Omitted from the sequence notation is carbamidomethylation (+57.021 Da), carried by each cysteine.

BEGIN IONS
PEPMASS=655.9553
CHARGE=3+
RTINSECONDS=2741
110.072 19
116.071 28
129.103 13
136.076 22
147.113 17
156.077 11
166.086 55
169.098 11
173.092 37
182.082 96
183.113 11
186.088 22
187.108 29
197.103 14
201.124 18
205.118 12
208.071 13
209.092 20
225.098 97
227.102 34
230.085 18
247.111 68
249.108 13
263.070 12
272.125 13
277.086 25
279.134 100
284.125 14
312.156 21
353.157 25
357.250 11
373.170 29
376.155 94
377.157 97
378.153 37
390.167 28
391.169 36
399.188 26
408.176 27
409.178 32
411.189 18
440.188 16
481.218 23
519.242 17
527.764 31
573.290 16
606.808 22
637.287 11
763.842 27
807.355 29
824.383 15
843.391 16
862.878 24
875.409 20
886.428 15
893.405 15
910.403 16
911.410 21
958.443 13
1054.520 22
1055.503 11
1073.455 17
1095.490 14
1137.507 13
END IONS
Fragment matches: 110.072: imm. H | 187.108: y2-18 | 197.103: a2 | 205.118: y2 | 225.098: b2 | 353.157: b3 | 440.188: b4 | 763.842: y13^2 | 807.355: y14^2 | 843.391: y7 | 862.878: y15-17^2 | 875.409: b8-18 | 893.405: b8 | 1073.455: y9
Candidate peptides:
1. SHQSPENLDDHREDTSV (strong, 90%)
Chemical formula: C78H120N26O34 | Calculated mass: 1964.8460 Da | Bond coverage: 6 of 16 | Protein: MFSD2 lysolipid transporter B, sphingolipid (MFSD2B, A0A8V0Y3H1) | Taxon: Gallus gallus | Precursor neutral mass: 1964.844 Da | Order not shown by the fragments: S1-H2, P5-L8, H11-T15, S16-V17

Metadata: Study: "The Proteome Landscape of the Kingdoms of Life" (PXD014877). Experimental condition: organism: Gallus gallus; fraction: high-pH fraction 7. Protease used: trypsin. Peptides were fragmented with HCD and the spectra were recorded on Q Exactive.